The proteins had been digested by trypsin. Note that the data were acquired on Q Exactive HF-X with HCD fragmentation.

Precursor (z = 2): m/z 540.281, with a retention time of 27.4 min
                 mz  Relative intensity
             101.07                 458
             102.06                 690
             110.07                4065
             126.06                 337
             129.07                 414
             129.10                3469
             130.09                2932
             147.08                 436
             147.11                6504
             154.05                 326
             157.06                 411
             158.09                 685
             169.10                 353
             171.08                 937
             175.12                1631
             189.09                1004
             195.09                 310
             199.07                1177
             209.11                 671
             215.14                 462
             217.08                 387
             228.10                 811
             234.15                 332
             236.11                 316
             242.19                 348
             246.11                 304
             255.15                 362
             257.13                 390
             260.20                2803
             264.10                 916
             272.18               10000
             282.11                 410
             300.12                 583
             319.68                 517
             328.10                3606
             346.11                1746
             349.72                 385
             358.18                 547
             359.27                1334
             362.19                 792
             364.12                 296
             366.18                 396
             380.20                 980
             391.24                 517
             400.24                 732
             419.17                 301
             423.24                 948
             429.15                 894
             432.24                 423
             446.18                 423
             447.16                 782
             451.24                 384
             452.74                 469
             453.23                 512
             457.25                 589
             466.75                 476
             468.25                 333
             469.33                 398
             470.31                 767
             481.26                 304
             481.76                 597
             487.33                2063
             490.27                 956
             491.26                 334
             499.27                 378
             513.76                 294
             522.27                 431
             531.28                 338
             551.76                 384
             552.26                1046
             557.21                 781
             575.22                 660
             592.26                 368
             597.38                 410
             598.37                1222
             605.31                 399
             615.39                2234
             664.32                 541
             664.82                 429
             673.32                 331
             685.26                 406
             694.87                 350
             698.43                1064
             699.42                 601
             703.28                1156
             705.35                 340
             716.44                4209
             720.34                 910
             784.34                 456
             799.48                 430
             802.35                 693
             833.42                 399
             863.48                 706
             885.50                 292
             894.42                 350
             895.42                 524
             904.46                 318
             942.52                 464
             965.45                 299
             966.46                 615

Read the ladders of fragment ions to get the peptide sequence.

Given a precursor m/z of 540.281 and a charge of 2+, the neutral mass equals 1078.547 Da.

y series, reading in from the C-terminus, initial value water plus a proton (19.018):
y1 147.11: +128.09 = K
y2 260.20: +113.09 = L/I
y3 359.27: +99.07 = V
y4 487.33: +128.06 = Q
y5 615.39: +128.06 = Q
y6 716.44: +101.05 = T
y7 863.48: +147.04 = M(+15.99)
From the last y ion up to MH+: 216.07 = a gap (could be C + L/I, or D + T, or E + S, in either order)

Series: b; read from: N-terminus; start: a proton (1.007):
b2 217.08: +216.07 = a gap (could be D + T, or E + S, in either order)
b3 364.12: +147.04 = M(+15.99)

Sequence with mass gaps: [gap 216.07]M[Oxidation]TQQVLK. I and L are not distinguished.

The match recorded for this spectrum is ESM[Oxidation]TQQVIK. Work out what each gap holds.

- ES: calculated 216.075, observed 216.07
Calculated mass 1078.533 Da; observed 1078.547 Da.

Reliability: high
Fragment matches:
147.11 → y1
260.20 → y2
359.27 → y3
487.33 → y4
615.39 → y5
716.44 → y6
863.48 → y7
432.24 → y7(2+)
217.08 → b2
364.12 → b3
129.10 → y1-H2O
130.09 → y1-NH3
242.19 → y2-H2O
470.31 → y4-NH3
598.37 → y5-NH3
698.43 → y6-H2O
349.72 → y6-H2O(2+)
799.48 → y7-CH4SO
400.24 → y7-CH4SO(2+)
423.24 → y7-H2O(2+)
466.75 → y8-H2O(2+)
199.07 → b2-H2O
300.12 → b3-CH4SO
346.11 → b3-H2O
447.16 → b4-H2O
575.22 → b5-H2O
703.28 → b6-H2O
802.35 → b7-H2O
102.06 → a1
189.09 → a2
531.28 → parent-H2O(2+)
358.18 → internal TQQ
457.25 → internal TQQV
101.07 → imm. Q